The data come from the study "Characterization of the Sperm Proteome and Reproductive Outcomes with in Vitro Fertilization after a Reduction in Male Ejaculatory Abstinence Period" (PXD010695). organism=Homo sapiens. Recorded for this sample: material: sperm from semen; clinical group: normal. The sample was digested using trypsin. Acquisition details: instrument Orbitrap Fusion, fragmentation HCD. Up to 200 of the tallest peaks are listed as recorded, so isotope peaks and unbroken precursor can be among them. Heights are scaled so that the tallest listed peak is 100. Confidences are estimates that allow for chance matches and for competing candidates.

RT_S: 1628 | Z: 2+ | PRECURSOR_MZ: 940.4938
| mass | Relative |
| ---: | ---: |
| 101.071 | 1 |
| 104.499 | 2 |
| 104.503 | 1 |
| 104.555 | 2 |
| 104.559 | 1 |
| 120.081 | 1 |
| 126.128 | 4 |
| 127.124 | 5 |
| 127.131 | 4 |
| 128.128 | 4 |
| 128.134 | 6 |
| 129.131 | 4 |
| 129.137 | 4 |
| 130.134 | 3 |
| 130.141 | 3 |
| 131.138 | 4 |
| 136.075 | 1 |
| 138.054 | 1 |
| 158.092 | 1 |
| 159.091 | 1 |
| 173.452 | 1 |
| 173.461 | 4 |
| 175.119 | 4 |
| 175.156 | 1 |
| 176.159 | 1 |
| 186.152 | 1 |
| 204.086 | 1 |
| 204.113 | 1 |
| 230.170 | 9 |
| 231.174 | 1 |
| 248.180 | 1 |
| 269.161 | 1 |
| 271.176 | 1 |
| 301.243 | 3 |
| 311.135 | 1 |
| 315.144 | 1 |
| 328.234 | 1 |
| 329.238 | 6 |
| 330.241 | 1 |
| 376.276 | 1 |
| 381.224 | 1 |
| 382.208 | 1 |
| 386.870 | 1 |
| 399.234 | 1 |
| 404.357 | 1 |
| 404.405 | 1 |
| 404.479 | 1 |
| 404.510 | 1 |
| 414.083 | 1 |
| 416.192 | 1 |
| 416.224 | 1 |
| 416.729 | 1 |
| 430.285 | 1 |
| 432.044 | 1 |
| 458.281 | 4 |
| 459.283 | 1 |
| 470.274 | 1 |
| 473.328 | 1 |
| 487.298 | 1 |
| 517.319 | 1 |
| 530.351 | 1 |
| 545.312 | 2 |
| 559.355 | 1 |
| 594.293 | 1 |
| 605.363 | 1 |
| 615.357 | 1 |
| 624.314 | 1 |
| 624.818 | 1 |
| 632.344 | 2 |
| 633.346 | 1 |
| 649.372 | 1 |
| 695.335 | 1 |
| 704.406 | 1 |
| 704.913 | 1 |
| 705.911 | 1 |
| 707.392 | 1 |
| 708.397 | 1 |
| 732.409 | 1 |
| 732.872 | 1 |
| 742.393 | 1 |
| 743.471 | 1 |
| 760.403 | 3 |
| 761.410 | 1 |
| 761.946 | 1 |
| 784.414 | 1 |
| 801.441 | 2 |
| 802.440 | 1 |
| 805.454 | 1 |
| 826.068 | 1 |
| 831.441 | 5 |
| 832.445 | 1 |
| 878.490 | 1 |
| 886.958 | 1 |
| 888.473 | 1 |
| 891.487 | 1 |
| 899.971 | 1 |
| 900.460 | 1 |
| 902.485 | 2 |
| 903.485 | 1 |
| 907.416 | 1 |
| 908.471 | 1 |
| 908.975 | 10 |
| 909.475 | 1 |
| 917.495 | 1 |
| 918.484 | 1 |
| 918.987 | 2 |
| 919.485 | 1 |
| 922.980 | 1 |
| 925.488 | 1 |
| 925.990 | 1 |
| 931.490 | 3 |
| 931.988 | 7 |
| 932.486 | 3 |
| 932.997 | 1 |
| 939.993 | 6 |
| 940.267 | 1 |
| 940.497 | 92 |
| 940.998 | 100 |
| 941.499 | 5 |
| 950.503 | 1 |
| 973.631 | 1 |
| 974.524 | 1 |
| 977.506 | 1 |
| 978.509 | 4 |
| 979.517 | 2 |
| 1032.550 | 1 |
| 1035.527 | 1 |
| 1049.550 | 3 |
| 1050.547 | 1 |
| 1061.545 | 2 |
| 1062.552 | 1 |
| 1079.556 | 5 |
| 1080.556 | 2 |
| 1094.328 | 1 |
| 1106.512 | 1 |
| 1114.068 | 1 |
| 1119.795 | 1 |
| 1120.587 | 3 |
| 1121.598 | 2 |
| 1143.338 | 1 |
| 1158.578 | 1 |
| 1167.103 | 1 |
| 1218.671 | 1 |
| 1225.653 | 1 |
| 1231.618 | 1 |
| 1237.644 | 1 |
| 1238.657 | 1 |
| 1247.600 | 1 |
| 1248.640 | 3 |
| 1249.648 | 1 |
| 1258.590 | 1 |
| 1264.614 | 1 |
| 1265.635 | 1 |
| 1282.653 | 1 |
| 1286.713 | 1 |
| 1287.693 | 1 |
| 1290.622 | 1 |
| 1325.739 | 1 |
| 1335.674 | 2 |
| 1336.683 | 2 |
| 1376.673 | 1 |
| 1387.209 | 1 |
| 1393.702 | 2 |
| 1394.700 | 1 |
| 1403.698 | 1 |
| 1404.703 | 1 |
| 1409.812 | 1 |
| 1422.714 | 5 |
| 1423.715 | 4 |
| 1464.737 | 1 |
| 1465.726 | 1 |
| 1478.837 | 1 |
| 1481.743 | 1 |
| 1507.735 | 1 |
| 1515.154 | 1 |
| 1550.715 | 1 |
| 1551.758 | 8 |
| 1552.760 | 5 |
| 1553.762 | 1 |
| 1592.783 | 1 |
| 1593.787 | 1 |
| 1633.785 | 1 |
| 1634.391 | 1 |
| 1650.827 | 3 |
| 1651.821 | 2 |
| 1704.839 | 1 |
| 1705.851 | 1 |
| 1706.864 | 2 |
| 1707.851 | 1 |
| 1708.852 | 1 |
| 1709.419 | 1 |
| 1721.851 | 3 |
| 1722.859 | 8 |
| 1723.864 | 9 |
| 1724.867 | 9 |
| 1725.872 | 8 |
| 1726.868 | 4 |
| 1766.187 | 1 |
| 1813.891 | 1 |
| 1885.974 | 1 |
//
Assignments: [(175.119, "y1"), (487.298, "y4"), (615.357, "y5"), (801.441, "y6"), (902.485, "y7"), (1049.550, "y8"), (1120.587, "y9"), (1248.640, "y10"), (1335.674, "y11"), (1422.714, "y12"), (1551.758, "y13"), (329.238, "b1"), (458.281, "b2"), (545.312, "b3"), (632.344, "b4"), (760.403, "b5"), (831.441, "b6"), (978.509, "b7"), (1079.556, "b8"), (1265.635, "b9"), (1393.702, "b10"), (1464.737, "b11"), (1592.783, "b12"), (158.092, "y1-NH3"), (271.176, "y2-NH3"), (399.234, "y3-NH3"), (470.274, "y4-NH3"), (784.414, "y6-NH3"), (1231.618, "y10-NH3"), (1404.703, "y12-H2O"), (742.393, "b5-H2O"), (1061.545, "b8-H2O"), (1376.673, "b10-NH3"), (301.243, "a1"), (430.285, "a2"), (517.319, "a3"), (732.409, "a5"), (1237.644, "a9"), (931.490, "precursor-H2O(2+)"), (931.988, "precursor-NH3(2+)"), (940.497, "precursor(2+)"), (315.144, "int(WQ)"), (416.192, "int(TWQ)"), (101.071, "immonium Q"), (120.081, "immonium F"), (159.091, "immonium W"), (230.170, "cleaved tag"), (126.128, "tag reporter"), (127.124, "tag reporter"), (127.131, "tag reporter"), (128.128, "tag reporter"), (128.134, "tag reporter"), (129.131, "tag reporter"), (129.137, "tag reporter"), (130.134, "tag reporter"), (130.141, "tag reporter"), (131.138, "tag reporter"), (231.174, "cleaved tag isotope"), (330.241, "b1 isotope"), (459.283, "b2 isotope"), (633.346, "b4 isotope"), (761.410, "b5 isotope"), (802.440, "y6 isotope"), (832.445, "b6 isotope"), (903.485, "y7 isotope"), (932.486, "precursor-NH3(2+) isotope"), (940.998, "precursor(2+) isotope"), (941.499, "precursor(2+) 2nd isotope"), (979.517, "b7 isotope"), (1050.547, "y8 isotope"), (1062.552, "b8-H2O isotope"), (1080.556, "b8 isotope"), (1121.598, "y9 isotope"), (1238.657, "a9 isotope"), (1249.648, "y10 isotope"), (1336.683, "y11 isotope"), (1394.700, "b10 isotope"), (1423.715, "y12 isotope"), (1552.760, "y13 isotope"), (1553.762, "y13 2nd isotope"), (1593.787, "b12 isotope")]
Proposed sequence: [+229.1629]-VESSQAFTWQAQLR
Reliability: 99%
Competing matches: none
Modifications: a TMT 6/10/11-plex tag on the N-terminus
Chemical formula: C81[13C]4H131N22[15N]O25
Monoisotopic mass: 1878.9791 Da
Precursor error: -3.2 ppm
Backbone bonds with an ion: 13 of 13
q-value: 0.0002
Protein's organism: Homo sapiens
Precursor neutral mass: 1878.973 Da
Order taken from the database: none